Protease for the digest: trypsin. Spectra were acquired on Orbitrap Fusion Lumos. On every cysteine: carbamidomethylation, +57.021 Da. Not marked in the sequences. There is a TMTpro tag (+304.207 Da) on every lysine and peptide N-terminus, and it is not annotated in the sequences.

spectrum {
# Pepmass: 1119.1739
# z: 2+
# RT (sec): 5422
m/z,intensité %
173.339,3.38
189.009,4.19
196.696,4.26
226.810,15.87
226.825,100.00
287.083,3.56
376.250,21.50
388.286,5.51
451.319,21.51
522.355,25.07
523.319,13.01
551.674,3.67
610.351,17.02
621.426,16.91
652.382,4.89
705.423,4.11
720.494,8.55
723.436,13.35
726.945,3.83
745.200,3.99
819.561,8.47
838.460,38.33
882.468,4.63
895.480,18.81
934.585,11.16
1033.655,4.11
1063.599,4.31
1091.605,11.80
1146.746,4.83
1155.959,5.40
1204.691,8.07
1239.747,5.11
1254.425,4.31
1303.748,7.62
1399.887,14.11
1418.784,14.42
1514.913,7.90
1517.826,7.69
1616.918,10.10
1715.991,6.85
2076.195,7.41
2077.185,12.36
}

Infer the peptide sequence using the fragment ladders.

The uncharged mass of the precursor at m/z 1119.1739 (2+) is 2236.333 Da.

y series (read from the C-terminus; start 19.018, water plus a proton):
y1 451.319: +432.301 = K(+304.21)
y2 522.355: +71.036 = A
y3 621.426: +99.071 = V
y4 720.494: +99.068 = V
y5 819.561: +99.067 = V
y6 934.585: +115.024 = D
y7 1033.655: +99.070 = V
y8 1146.746: +113.091 = L/I
y? 1399.887: +253.141 = tentatively P + R, order unknown
y? 1514.913: +115.026 = D
Beyond the last y ion, up to the whole peptide (MH+): 722.43 = a gap, left open

b series read N-terminus first; origin at a proton (1.007):
b1 376.250: +375.243 = A with the terminal +304.21
b2 523.319: +147.069 = F
b3 610.351: +87.032 = S
b4 723.436: +113.085 = L/I
b5 838.460: +115.024 = D
b6 895.480: +57.020 = G
b8 1091.605: +196.125 = tentatively P + V, order unknown
b9 1204.691: +113.086 = L/I
b10 1303.748: +99.057 = V
b11 1418.784: +115.036 = D
b13 1616.918: +198.134 = a mass that would fit V + V
b14 1715.991: +99.073 = V
From the last b ion to the whole peptide (MH+ - H2O): 503.34 = tentatively A + K(+304.21), order unknown

Sequence with mass gaps: AFSLDG[196.125 Da]LVDVVVAK. Mass does not tell L from I, so L stands for either.

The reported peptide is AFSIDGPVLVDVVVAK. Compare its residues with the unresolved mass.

196.125: PV, 196.121 by calculation
Its calculated mass is 2236.333 Da, and the precursor gives 2236.333.

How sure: 99%
Assigned peaks: 451.319: y1+, 522.355: y2+, 621.426: y3+, 720.494: y4+, 819.561: y5+, 934.585: y6+, 1033.655: y7+, 1146.746: y8+, 1399.887: y11+, 1514.913: y12+, 376.250: b1+, 523.319: b2+, 610.351: b3+, 723.436: b4+, 838.460: b5+, 895.480: b6+, 1091.605: b8+, 1204.691: b9+, 1303.748: b10+, 1418.784: b11+, 1616.918: b13+, 1715.991: b14+, 705.423: b4-H2O+